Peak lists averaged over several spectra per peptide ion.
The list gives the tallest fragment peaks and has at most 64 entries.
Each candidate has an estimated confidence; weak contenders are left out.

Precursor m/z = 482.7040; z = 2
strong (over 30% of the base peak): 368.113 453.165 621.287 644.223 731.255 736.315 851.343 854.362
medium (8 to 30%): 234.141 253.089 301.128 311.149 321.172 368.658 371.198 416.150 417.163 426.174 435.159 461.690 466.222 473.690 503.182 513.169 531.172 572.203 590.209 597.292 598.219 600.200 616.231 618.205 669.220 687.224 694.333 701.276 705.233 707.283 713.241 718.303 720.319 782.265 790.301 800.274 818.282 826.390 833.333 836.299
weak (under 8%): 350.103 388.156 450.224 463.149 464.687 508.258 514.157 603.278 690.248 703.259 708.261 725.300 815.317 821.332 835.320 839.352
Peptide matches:
#1 (ac)-ADDHYSSK, probability 99%
PTMs: acetylation on the N-terminus; Molecular formula: C40H57N11O17; Order not shown by the fragments: H4-Y5
Identified fragments: 234.141 = y2 | 253.089 = int. DH | 301.128 = int. HY | 311.149 = y5++ | 321.172 = y3 | 368.113 = int. DDH | 368.658 = y6++ | 388.156 = int. HYS | 416.150 = int. DHY | 417.163 = y7-H2O++ | 426.174 = y7++ | 463.149 = b4-H2O | 466.222 = y4-H2O | 473.690 = p-H2O++ | 503.182 = int. DHYS | 531.172 = int. DDHY | 603.278 = y5-H2O | 616.231 = a5 | 621.287 = y5 | 644.223 = b5 | 703.259 = a6 | 713.241 = b6-H2O | 718.303 = y6-H2O | 731.255 = b6 | 736.315 = y6 | 800.274 = b7-H2O | 818.282 = b7 | 833.333 = y7-H2O | 851.343 = y7

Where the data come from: The sample originates from Zea mays. Fragment ions were generated by CID.